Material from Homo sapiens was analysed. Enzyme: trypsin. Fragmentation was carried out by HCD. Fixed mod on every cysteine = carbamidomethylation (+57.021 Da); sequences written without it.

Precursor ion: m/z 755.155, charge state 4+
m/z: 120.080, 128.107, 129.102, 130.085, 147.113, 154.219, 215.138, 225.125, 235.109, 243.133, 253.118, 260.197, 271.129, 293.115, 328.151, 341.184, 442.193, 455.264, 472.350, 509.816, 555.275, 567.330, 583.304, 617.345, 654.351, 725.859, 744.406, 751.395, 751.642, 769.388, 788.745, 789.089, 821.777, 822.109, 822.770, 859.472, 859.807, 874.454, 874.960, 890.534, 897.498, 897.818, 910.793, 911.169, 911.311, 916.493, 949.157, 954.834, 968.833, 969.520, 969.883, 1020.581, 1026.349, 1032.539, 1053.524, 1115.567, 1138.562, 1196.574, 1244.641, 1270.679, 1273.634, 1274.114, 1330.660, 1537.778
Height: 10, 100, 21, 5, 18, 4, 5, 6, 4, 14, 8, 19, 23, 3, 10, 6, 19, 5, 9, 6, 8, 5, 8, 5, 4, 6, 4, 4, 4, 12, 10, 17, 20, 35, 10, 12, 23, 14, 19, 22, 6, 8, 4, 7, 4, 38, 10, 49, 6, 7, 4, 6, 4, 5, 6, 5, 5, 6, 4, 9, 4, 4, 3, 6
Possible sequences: {"[Acetyl]-IDGNLVVRPYTPISSDDDKGFVDLVIK": "99%"}
Modified residues: acetylation on the N-terminus | Chemical formula: C136H217N33O44 | Matched intensity: 76% | Organism: Homo sapiens | Order not shown by the fragments: V7-R8, P9-T11, P12-I13, S14-D17, G20-D23, L24-V25
Identified fragments: 128.11 a1, 954.83 y26+++, 916.49 y25+++, 822.11 y22+++ iso1, 859.81 y23+++ iso1, 271.13 b2, 890.53 y8, 129.10 y1-H2O, 821.78 y22+++, 442.19 b4, 260.20 y2, 874.96 y16++ iso1, 147.11 y1, 874.45 y16++, 243.13 a2, 769.39 y14++, 859.47 y23+++, 788.75 y21+++, 120.08 immonium F, 328.15 b3, 472.35 y4, 1270.68 b11, 583.30 y16+++, 253.12 b2-H2O, 555.28 b5, 1537.78 y14, 509.82 y9++, 567.33 y10++, 130.09 y1-NH3, 455.26 b8++, 1273.63 b23++, 654.35 b6